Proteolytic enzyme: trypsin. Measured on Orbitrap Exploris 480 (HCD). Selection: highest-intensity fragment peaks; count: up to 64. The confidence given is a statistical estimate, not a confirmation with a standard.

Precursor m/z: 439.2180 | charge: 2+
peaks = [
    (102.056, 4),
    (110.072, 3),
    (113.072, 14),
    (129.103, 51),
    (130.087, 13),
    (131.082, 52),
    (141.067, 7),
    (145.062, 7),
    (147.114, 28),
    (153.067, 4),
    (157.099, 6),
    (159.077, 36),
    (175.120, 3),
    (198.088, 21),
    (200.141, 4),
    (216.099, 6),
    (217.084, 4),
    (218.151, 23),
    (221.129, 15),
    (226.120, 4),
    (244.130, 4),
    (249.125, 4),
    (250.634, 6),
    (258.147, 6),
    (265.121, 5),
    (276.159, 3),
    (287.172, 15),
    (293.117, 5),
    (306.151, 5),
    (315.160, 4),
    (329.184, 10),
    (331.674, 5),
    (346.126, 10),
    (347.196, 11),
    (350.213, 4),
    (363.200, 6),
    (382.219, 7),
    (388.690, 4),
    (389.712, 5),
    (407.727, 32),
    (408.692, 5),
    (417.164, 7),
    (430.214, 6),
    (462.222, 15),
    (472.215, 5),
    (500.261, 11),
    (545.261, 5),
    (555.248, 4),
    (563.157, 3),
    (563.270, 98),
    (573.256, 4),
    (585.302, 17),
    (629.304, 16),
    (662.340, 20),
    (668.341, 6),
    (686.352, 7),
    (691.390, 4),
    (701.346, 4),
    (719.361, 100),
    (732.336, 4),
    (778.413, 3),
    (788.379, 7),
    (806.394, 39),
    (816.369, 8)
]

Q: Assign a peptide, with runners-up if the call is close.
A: ASGVTDEAK
Confidence: very strong, 99%

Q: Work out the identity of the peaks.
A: 102.056 = imm(E); 129.103 = y1-H2O+; 130.087 = y1-NH3+; 131.082 = a2+; 141.067 = b2-H2O+; 145.062 = int(SG); 147.114 = y1+; 157.099 = int(GV); 159.077 = b2+; 198.088 = b3-H2O+; 200.141 = y2-H2O+; 216.099 = b3+; 217.084 = int(TD); 218.151 = y2+; 226.120 = int(SGV-H2O); 244.130 = int(SGV); 258.147 = int(GVT); 329.184 = y3-H2O+; 331.674 = y6++; 346.126 = int(TDE); 347.196 = y3+; 417.164 = int(TDEA); 430.214 = parent-H2O++; 462.222 = y4+; 545.261 = y5-H2O+; 563.270 = y5+; 662.340 = y6+; 701.346 = y7-H2O+; 719.361 = y7+; 788.379 = y8-H2O+; 806.394 = y8+

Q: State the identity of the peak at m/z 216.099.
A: The ion observed at m/z 216.099 is b3+. It represents the first 3 residues (ASG), charge 1+.

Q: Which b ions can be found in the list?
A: b2 and b3.